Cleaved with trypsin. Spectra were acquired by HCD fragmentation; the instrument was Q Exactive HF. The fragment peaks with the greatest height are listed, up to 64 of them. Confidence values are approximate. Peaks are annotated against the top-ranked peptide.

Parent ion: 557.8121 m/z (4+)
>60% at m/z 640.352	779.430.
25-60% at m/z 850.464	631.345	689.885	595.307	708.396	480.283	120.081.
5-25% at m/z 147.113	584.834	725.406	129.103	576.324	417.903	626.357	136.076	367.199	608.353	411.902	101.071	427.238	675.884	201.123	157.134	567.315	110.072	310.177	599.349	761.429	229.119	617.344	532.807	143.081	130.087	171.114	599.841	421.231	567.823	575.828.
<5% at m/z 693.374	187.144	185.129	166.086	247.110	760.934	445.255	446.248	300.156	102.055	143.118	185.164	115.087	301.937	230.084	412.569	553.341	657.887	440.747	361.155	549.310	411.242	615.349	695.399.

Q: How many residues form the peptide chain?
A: The peptide is 20 residues long.

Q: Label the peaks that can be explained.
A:
mz,ion
640.352,b11++
779.430,y7
850.464,y8
631.345,b11-H2O++
689.885,b12++
595.307,y5
708.396,y6
480.283,y4
147.113,y1
725.406,b13++
129.103,y1-H2O
576.324,b10++
136.076,Imm-Y
367.199,y3
101.071,Imm-Q
427.238,b11+++
201.123,LD-CO internal
157.134,IA-CO internal
567.315,b10-H2O++
110.072,Imm-H
310.177,y2
761.429,y7-H2O
229.119,LD internal
532.807,b9++
143.081,AA internal
130.087,y1-NH3
171.114,VA internal
185.129,IA internal
247.110,b2
760.934,b14++
300.156,ALD internal
143.118,VA-CO internal
115.087,AA-CO internal
440.747,b7++
361.155,b3

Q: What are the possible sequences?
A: VM(ox)NILHRIASQVAALDLGYK (99%)

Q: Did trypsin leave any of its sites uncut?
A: 1; cleavage was missed after R7.